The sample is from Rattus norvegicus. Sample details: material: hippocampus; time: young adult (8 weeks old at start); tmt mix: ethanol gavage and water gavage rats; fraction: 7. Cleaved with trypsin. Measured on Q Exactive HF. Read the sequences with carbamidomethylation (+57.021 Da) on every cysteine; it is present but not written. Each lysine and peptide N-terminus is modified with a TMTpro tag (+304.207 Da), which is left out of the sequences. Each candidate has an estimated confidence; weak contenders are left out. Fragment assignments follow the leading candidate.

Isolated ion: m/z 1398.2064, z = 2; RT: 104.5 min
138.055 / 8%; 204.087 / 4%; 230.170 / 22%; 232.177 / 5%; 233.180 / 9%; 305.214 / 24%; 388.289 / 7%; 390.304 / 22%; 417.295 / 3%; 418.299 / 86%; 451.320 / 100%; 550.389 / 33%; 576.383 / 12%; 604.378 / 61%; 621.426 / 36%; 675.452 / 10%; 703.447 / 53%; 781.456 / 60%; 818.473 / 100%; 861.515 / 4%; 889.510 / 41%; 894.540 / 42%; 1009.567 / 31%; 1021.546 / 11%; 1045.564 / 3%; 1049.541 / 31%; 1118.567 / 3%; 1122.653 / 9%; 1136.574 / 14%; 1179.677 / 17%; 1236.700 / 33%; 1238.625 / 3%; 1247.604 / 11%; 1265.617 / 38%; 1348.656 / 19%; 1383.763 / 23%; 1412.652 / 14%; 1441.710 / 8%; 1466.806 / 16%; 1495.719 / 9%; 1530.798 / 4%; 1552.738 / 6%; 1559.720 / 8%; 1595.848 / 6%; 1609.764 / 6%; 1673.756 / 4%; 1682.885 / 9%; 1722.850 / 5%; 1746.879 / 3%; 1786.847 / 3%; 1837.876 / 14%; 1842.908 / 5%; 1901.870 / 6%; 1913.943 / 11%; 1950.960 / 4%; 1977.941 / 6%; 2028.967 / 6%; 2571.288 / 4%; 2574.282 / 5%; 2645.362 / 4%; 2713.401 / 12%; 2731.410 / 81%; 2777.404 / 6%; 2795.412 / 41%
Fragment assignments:
m/z 451.320: y1+
m/z 550.389: y2+
m/z 621.426: y3+
m/z 781.456: y4+
m/z 894.540: y5+
m/z 1009.567: y6+
m/z 1122.653: y7+
m/z 1179.677: y8+
m/z 1236.700: y9+
m/z 1383.763: y10+
m/z 1530.798: y11+
m/z 1746.879: y13+
m/z 1977.941: y15+
m/z 418.299: b1+
m/z 604.378: b2+
m/z 703.447: b3+
m/z 818.473: b4+
m/z 889.510: b5+
m/z 1049.541: b6+
m/z 1136.574: b7+
m/z 1265.617: b8+
m/z 1412.652: b9+
m/z 1559.720: b10+
m/z 1673.756: b12+
m/z 1786.847: b13+
m/z 1901.870: b14+
m/z 1466.806: y11-CH4SO+
m/z 1595.848: y12-CH4SO+
m/z 1682.885: y13-CH4SO+
m/z 1842.908: y14-CH4SO+
m/z 1913.943: y15-CH4SO+
m/z 2028.967: y16-CH4SO+
m/z 1118.567: b7-H2O+
m/z 1247.604: b8-H2O+
m/z 1348.656: b9-CH4SO+
m/z 1495.719: b10-CH4SO+
m/z 1552.738: b11-CH4SO+
m/z 1609.764: b12-CH4SO+
m/z 1722.850: b13-CH4SO+
m/z 1837.876: b14-CH4SO+
m/z 1950.960: b15-CH4SO+
m/z 390.304: a1+
m/z 576.383: a2+
m/z 675.452: a3+
m/z 861.515: a5+
m/z 1021.546: a6+
m/z 2795.412: precursor+
m/z 305.214: intact tag
Top hit: LWVDACSEM(ox)FGGLDICAVK (high)
Elemental formula: C111[13C]14H197N25[15N]4O36S3
Precursor error: -0.2 ppm
Intensity explained: 86%
Bond coverage: 18 of 18
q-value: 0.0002
From protein: Synapsin-2 (Syn2, Q63537)
Position in protein: 356-374
Precursor neutral mass: 2794.398 Da